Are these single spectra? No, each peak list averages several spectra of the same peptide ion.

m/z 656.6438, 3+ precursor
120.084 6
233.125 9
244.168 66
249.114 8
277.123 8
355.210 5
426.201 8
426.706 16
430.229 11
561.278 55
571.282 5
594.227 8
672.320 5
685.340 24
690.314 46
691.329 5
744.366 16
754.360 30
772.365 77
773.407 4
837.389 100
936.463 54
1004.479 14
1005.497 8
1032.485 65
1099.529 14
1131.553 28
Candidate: GDRIENSPYVFEMGEPK
Confidence in the match: 0.99
Mods: none; Formula: C86H130N22O29S; Calculated monoisotopic mass: 1966.9095 Da; Bond coverage: 10 of 16; Stretches of unproven order: G1-E5, G14-E15, P16-K17
Assigned peaks:
y2+ 244.168
y4+ 430.229
y5+ 561.278
y6+ 690.314
y7+ 837.389
y8+ 936.463
y9+ 1099.529
b5+ 571.282
b6+ 685.340
b7+ 772.365
b9+ 1032.485
b10+ 1131.553
y3-H2O+ 355.210
y6-H2O+ 672.320
b7-H2O+ 754.360
b8-H2O++ 426.201
b8-NH3++ 426.706
a7+ 744.366
a9+ 1004.479
FE internal 277.123
imm F 120.084
y6+ 13C 691.329
a9+ 13C 1005.497

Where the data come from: This one is from Zea mays. MS2 fragmentation method: CID.